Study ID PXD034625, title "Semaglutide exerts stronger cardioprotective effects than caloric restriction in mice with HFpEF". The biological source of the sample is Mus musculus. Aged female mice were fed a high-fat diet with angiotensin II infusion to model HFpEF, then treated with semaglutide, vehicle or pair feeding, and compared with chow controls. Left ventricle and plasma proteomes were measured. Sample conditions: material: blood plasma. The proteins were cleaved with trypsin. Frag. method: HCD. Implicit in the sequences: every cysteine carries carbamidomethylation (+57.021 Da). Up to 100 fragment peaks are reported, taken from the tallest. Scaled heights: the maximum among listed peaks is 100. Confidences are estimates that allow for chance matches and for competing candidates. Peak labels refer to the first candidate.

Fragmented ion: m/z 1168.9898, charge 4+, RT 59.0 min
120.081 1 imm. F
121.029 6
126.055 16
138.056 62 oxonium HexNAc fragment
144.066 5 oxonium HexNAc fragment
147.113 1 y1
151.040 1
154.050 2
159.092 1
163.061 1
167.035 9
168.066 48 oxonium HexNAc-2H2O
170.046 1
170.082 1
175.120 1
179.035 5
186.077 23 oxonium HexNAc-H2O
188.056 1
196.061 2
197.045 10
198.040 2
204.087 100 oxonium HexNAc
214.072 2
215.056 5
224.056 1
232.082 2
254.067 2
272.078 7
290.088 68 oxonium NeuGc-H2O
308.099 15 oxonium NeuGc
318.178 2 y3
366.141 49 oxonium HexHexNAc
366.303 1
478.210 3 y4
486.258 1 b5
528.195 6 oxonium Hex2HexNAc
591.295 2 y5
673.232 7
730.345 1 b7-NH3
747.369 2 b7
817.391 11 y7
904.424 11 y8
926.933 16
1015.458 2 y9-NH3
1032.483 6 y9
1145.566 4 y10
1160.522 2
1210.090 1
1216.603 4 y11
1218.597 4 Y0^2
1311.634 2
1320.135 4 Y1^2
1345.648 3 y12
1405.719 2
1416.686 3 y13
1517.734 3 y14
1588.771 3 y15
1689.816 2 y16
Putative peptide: SLGEVN[+2236.7623]FTATAEALQSPELCGNK
Reliability: 90%
Elemental formula: C187H302N34O101S
Calculated mass: 4671.9261 Da
Precursor error: +0.8 ppm
Bonds covered: 15 of 22
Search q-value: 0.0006
Protein match: Pregnancy zone protein (Pzp, Q61838)
Protein positions: 876-898
Taxon: Mus musculus
Neutral mass: 4671.930 Da
Order not fixed by the main ion series: S1-V5, N6-F7, P17-E18, G21-N22